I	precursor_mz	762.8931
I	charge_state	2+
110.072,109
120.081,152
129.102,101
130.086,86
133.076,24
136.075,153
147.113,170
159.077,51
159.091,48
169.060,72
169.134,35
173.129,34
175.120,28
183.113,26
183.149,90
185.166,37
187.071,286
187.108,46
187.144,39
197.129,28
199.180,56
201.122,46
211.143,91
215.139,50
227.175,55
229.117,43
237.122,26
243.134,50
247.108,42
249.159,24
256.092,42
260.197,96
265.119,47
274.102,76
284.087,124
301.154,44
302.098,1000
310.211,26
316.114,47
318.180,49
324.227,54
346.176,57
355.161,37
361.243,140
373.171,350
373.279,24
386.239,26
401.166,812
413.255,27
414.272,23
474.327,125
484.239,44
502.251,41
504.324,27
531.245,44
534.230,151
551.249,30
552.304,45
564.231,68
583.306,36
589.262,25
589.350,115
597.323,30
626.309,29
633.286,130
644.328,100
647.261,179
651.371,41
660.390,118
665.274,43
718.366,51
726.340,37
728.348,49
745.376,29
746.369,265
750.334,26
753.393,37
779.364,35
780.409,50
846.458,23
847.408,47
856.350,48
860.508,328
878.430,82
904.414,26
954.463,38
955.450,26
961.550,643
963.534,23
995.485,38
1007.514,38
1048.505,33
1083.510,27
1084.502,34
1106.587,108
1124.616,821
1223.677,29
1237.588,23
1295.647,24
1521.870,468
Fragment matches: {"147.113": "y1 +K", "260.197": "y2 +I", "361.243": "y3 +T", "474.327": "y4 +L", "589.350": "y5 +D", "660.390": "y6 +A", "860.508": "y8 +VT", "961.550": "y9 +T", "1124.616": "y10 +Y", "1223.677": "y11 +V", "187.071": "b2 +(+27.99)-SA", "302.098": "b3 +D", "401.166": "b4 +V", "564.231": "b5 +Y", "665.274": "b6 +T", "129.102": "y1-H2O", "130.086": "y1-NH3", "169.060": "b2-H2O", "284.087": "b3-H2O", "647.261": "b6-H2O", "159.077": "a2", "274.102": "a3", "373.171": "a4", "173.129": "internal TV-CO", "183.113": "internal TV-H2O", "187.144": "internal LT-CO", "197.129": "internal LT-H2O", "201.122": "internal TV", "215.139": "internal LT", "229.117": "internal DL", "237.122": "internal YT-CO", "247.108": "internal YT-H2O", "265.119": "internal YT", "136.075": "immonium Y"}
Peptide matches: {"(+27.99)-SADVYTVTADLTIK": "moderate, 80%", "S(+27.99)ADVYTVTADLTIK": "very low, 5%"}
These differ only in where the modification sits.
Measured neutral mass: 1523.772 Da

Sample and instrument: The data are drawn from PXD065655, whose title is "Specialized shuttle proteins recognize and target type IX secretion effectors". The sample under study is from Flavobacterium johnsoniae. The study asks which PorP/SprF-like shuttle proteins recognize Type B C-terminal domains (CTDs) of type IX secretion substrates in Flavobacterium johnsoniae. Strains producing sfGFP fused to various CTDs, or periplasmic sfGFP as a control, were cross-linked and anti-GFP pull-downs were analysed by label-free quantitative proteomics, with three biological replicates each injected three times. Sample conditions: strain: CJ1827 (streptomycin-resistant derivative of ATCC 17061); material: cell lysate; medium: Casitone Yeast Extract (CYE); extract: anti-GFP co-immunoprecipitation after DSSO cross-linking. Proteolysis: trypsin. Data were collected on Q Exactive Plus. Fragment peaks have been charge-reduced to 1+ wherever their charge could be determined.